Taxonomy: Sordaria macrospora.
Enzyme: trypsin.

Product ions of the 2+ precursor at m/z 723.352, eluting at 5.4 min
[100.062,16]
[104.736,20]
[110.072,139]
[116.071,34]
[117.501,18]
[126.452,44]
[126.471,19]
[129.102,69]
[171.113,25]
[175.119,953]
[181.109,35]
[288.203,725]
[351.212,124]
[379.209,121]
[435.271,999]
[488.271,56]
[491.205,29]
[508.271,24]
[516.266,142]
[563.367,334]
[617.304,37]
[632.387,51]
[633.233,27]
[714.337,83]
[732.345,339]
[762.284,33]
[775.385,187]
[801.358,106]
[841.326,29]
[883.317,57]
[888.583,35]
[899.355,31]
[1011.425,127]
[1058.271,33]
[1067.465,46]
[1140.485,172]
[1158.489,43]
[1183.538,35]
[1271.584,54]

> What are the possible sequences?
AVAHHTDC(triox)KFIR (very likely)

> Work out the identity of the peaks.
y_3 435.271; y_1 175.119; y_2 288.203; b_7 732.345; y_4 563.367; b_10-H2O 1140.485; b_5 516.266; imm. H 110.072; b_9 1011.425; a_4 351.212; b_4 379.209; precursor-H2O^2 714.337; a_5 488.271; b_11 1271.584; b_10 1158.489; b_2 171.113

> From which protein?
26S proteasome regulatory subunit 8 homolog (SMACR_04125, A0A8S8ZHT0), residues 185 to 196.

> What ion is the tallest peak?
The ion y_3 gives the peak at m/z 435.271; it corresponds to the last 3 residues (FIR), charge 1+.